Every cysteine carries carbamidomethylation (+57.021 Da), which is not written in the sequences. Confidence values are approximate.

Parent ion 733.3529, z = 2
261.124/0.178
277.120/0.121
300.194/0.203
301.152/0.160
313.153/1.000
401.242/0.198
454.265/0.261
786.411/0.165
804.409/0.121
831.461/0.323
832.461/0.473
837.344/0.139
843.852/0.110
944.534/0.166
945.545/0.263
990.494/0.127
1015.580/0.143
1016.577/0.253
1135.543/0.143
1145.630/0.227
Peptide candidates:
  SVITAQGFEGYFF [0.90]
Modifications: none; Formula: C71H96N14O20; Precursor mass error: -0.9 ppm; Bonds covered: 4 of 12; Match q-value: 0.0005; Precursor neutral mass: 1464.691 Da
Explained peaks:
ion	m/z
internal FE	277.120
b3	300.194
internal TAQ	301.152
y2	313.153
b4	401.242
b5-18	454.265
b8-18	786.411
b10	990.494
b11-18	1135.543

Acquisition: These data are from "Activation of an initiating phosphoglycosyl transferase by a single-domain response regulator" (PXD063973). Source species: Myxococcus xanthus DK 1622. Recorded for this sample: strain: DK1622 background; material: cells. The proteins underwent trypsin digestion. Spectra were acquired by HCD fragmentation; the instrument was Orbitrap Exploris 480.